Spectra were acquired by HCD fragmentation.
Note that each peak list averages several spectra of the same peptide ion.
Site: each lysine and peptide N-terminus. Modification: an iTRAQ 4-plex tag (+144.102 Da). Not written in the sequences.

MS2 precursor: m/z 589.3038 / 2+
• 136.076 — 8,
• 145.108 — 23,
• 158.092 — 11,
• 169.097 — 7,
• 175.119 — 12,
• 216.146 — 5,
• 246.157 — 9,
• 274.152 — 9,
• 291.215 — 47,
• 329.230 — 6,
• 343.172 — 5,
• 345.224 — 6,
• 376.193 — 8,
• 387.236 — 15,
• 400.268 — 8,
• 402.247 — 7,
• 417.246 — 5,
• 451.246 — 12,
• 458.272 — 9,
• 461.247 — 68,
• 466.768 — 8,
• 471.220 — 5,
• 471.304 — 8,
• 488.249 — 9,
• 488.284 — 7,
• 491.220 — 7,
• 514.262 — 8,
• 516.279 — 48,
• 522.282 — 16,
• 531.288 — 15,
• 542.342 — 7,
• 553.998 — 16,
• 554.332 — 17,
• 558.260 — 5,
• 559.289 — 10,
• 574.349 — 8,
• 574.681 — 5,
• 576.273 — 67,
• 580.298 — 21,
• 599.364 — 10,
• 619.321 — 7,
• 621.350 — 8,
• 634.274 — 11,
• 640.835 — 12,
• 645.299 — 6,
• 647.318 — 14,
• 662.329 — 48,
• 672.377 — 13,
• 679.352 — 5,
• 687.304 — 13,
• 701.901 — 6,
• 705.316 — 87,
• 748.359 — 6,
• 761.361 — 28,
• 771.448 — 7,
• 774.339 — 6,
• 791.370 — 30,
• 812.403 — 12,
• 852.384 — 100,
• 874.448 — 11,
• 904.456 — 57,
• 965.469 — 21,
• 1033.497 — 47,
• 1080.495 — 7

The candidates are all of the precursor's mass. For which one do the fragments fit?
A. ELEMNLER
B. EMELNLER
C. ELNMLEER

Candidate A: ELEMNLER.

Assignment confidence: very strong, 99%
Explained peaks: y7 at 904.456 | b3 at 516.279 | y5 at 662.329 | y6 at 791.370 | b5 at 761.361 | intact tag at 145.108 | p-H2O²⁺ at 580.298 | b2 at 387.236 | y4 at 531.288 | b4 at 647.318 | y1 at 175.119 | y1-NH3 at 158.092 | b6 at 874.448 | a1 at 246.157 | b1 at 274.152 | y4-NH3 at 514.262 | a3 at 488.284 | a4 at 619.321 | y5-NH3 at 645.299 | y6-NH3 at 774.339 | y3 at 417.246